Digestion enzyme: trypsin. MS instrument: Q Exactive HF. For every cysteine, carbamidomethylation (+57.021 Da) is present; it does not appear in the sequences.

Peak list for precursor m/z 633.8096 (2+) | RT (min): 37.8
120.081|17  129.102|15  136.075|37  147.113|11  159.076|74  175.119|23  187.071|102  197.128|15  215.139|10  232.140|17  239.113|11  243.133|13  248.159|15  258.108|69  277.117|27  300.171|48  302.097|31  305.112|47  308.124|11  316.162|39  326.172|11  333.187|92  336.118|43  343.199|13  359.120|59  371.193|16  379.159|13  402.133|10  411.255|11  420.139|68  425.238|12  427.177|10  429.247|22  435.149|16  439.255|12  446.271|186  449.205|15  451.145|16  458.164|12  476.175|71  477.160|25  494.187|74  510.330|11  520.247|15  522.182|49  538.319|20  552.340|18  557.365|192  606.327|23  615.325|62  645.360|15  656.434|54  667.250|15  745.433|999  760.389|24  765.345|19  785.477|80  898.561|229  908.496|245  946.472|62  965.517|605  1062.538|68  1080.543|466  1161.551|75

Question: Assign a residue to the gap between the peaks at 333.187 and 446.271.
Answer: Measured gap 113.084 versus residue mass 113.084: a match to leucine or isoleucine (L/I).

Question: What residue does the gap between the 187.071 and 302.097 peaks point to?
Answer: With a residue mass of 115.027, aspartate (D) matches the gap of 115.026.

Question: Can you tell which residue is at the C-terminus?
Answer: Arginine [R].

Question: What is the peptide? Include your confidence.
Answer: DADGYIWITGR - 99%

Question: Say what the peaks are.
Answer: 175.119 (y1); 232.140 (y2); 333.187 (y3); 446.271 (y4); 745.433 (y6); 908.496 (y7); 965.517 (y8); 1080.543 (y9); 187.071 (b2); 302.097 (b3); 359.120 (b4); 522.182 (b5); 316.162 (y3-NH3); 429.247 (y4-NH3); 615.325 (y5-NH3); 1062.538 (y9-H2O); 159.076 (a2); 494.187 (a5); 197.128 (IT-H2O internal); 215.139 (IT internal); 300.171 (IW internal); 336.118 (DGY internal); 449.205 (DGYI internal); 136.075 (Imm-Y)

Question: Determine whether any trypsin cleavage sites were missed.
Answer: No site was missed.

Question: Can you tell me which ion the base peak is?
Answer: m/z 745.433 is assigned as y6, that is, the last 6 residues (IWITGR), charge 1+.

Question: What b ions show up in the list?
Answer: b2, b3, b4 and b5.

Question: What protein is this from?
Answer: acetate--CoA ligase (PPAR00522_LOCUS4459, A0A7S0UP38, Polytomella parva), residues 152 to 162.